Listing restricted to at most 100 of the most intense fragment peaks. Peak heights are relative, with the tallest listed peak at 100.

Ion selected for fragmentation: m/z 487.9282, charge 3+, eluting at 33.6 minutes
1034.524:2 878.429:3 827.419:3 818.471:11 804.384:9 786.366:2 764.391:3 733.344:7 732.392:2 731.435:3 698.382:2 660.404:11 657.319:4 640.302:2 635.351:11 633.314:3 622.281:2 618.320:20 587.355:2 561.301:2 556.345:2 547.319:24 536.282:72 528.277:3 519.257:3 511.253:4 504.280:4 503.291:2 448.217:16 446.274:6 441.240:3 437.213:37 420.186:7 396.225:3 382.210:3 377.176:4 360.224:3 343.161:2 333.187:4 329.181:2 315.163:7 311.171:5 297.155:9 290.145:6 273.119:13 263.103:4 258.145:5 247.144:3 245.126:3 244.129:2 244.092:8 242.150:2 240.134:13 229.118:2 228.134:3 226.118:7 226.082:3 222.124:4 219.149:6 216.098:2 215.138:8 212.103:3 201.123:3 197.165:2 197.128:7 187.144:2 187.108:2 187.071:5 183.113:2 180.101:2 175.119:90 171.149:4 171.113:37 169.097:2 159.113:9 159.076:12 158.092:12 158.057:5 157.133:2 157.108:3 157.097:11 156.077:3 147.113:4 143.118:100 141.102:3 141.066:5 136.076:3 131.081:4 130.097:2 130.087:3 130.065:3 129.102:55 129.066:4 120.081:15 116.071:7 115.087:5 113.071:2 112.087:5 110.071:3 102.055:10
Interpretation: AVEKGVNEVVFDR
Probability: 0.99
Modified residues: none | Formula: C64H104N18O21 | Calculated monoisotopic mass: 1460.7623 Da | Mass error: +0.3 ppm | Cleavages seen: 9 of 12 | Organism: Priestia megaterium | Neutral mass: 1460.763 Da
Peak annotations: 102.055: immonium E, 112.087: immonium R-NH3, 120.081: immonium F, 143.118: a2, 157.108: y1-H2O, 158.092: y1-NH3, 171.113: b2, 175.119: y1, 201.123: int. VE-CO, 216.098: int. NE-CO, 219.149: int. VF-CO, 226.082: int. NE-H2O, 229.118: int. VE, 240.134: int. EK-H2O, 244.092: int. NE, 247.144: int. VF, 258.145: int. EK, 263.103: int. FD, 273.119: y2-NH3, 290.145: y2, 343.161: int. VNE, 420.186: y3-NH3, 437.213: y3, 504.280: b10-H2O++, 519.257: y4-NH3, 536.282: y4, 618.320: y5-NH3, 635.351: y5, 698.382: b7, 764.391: y6, 827.419: b8, 878.429: y7, 1034.524: y9
Probably mixed in: GVSAITIASR (2+, m/z 487.79): 157.097: b2, 244.129: b3, 315.163: b4, 333.187: y3, 446.274: y4, 547.319: y5, 660.404: y6, 731.435: y7, 818.471: y8

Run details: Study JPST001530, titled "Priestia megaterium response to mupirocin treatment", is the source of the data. The sample originates from Priestia megaterium NBRC 15308 = ATCC 14581. Proteomic analysis of Priestia megaterium cells on a Q Exactive mass spectrometer. Conditions of this sample: strain: NBRC 15308 (ATCC 14581). The digesting enzyme was trypsin. The spectra were recorded on Q Exactive.